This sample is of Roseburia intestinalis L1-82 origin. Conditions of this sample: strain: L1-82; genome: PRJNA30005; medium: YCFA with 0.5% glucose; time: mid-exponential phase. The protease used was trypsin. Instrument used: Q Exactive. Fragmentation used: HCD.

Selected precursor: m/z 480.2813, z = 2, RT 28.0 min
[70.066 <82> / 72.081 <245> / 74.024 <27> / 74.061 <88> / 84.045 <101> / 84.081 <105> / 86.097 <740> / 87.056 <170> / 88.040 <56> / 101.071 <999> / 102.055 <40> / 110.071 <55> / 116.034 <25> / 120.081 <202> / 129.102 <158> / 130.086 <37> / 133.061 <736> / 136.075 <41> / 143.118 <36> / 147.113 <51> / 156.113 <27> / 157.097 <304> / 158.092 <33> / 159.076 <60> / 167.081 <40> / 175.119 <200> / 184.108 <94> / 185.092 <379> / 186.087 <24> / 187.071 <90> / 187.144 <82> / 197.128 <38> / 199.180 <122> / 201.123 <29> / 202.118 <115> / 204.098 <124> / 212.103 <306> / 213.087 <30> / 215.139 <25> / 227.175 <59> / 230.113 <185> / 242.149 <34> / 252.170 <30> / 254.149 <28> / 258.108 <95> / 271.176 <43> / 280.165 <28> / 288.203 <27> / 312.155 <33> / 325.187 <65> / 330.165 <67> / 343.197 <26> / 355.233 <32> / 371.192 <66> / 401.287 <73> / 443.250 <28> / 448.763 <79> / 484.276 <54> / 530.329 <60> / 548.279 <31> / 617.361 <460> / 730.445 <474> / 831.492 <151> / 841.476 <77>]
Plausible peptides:
* (cam)-ATISELIR, probability 0.80
* something unlisted, probability 0.20
Precursor neutral mass: 958.548 Da
Labelled peaks:
* 175.119 = y1+
* 288.203 = y2+
* 401.287 = y3+
* 530.329 = y4+
* 617.361 = y5+
* 730.445 = y6+
* 831.492 = y7+
* 230.113 = b2+
* 343.197 = b3+
* 158.092 = y1-NH3+
* 271.176 = y2-NH3+
* 212.103 = b2-H2O+
* 325.187 = b3-H2O+
* 101.071 = a1+
* 202.118 = a2+
* 187.144 = int. TI-CO
* 197.128 = int. TI-H2O
* 199.180 = int. LI-CO
* 201.123 = int. IS
* 215.139 = int. TI
* 227.175 = int. LI
* 312.155 = int. ISE-H2O
* 330.165 = int. ISE
* 443.250 = int. ISEL
* 74.061 = Imm-T
* 84.045 = Imm-E-H2O
* 86.097 = Imm-L/I
* 102.055 = Imm-E